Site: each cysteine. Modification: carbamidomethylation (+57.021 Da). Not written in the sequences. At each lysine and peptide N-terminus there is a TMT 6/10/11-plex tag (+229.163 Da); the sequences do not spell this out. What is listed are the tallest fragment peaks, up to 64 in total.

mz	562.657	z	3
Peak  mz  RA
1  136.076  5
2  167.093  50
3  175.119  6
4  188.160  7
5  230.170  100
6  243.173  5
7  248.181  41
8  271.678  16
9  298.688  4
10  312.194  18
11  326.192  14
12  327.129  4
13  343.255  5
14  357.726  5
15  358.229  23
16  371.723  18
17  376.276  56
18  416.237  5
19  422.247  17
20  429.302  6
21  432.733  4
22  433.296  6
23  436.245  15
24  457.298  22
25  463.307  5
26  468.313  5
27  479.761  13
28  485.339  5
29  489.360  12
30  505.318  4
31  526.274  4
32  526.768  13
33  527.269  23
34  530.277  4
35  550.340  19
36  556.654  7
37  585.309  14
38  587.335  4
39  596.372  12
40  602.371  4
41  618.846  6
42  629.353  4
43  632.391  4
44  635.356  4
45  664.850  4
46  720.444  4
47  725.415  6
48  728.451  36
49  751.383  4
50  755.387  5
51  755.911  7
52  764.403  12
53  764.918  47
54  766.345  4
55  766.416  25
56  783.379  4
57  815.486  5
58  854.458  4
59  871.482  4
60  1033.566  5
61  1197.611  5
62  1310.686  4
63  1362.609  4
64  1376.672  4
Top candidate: VRQEESE[-18.0106]QIK
Reliability: 85%
Next best: nothing close
Matched intensity: 42% | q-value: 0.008 | Taxon: Homo sapiens | Residues the ladder does not order: V1-R2, Q3-E4, E7-Q8
Labelled peaks:
376.276  y1
489.360  y2
728.451  y4
815.486  y5
485.339  b2
243.173  b2^2+
371.723  b4^2+
871.482  b5
436.245  b5^2+
479.761  b6^2+
1197.611  b8
1310.686  b9
468.313  b2-17
596.372  b3-17
298.688  b3-17^2+
725.415  b4-17
854.458  b5-17
526.274  b7-18^2+
526.768  b7-17^2+
556.654  p-18^3+
327.129  int(SE[-18.0106]Q)
230.170  cleaved tag

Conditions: The sample material stems from Homo sapiens. Experimental condition: material: lung tissue; clinical group: never-smoker lung adenocarcinoma without EGFR or ALK alteration; extract: tryptic peptides, high-pH reversed-phase fraction, global proteome; fraction: 14. The proteins had been digested by trypsin. Acquisition details: instrument Q Exactive, fragmentation HCD.